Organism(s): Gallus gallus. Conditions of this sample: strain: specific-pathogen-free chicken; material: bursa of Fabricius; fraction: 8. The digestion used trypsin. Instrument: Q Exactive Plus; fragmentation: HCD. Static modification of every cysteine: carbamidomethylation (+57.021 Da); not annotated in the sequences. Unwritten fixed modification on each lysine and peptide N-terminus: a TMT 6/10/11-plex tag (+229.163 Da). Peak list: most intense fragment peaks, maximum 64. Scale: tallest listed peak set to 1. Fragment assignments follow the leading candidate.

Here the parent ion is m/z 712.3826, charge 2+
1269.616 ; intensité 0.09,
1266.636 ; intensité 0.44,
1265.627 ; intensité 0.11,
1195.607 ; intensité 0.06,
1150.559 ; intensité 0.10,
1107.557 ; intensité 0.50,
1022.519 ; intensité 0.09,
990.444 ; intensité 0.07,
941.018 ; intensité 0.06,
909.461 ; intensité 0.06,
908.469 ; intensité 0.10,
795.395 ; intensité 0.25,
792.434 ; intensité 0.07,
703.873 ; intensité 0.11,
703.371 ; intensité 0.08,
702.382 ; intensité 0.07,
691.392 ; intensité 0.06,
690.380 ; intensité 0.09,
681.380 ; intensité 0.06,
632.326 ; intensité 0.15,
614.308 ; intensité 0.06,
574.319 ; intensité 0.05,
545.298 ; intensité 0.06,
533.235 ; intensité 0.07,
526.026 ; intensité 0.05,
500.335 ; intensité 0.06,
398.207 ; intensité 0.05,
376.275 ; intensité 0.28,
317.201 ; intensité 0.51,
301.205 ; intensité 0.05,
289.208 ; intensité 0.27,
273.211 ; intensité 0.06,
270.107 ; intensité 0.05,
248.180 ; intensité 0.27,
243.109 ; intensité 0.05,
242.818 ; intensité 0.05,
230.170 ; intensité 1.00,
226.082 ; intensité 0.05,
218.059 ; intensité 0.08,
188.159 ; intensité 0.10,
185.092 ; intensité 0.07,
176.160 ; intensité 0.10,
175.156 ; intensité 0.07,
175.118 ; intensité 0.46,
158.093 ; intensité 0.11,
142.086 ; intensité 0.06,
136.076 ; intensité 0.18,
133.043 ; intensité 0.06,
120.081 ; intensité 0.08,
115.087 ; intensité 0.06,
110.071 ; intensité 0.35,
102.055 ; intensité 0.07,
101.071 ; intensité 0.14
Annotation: 175.118 (y1 +R); 792.434 (y6); 1107.557 (y9 +PMS); 317.201 (b1 +S); 545.298 (b3 +PM); 632.326 (b4 +S); 795.395 (b5 +Y); 908.469 (b6 +I); 1022.519 (b7 +N); 1150.559 (b8 +Q); 158.093 (y1-17); 614.308 (b4-18); 289.208 (a1); 703.371 (p-18(2+)); 703.873 (p-17(2+)); 243.109 (internal NQ); 101.071 (immonium Q); 136.076 (immonium Y); 230.170 (intact tag)
Candidates, best first:
1. SPMSYINQVR (confidence 0.99)
Bonds covered: 8 of 9; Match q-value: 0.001; Precursor neutral mass: 1422.751 Da; Stretches of unproven order: P2-M3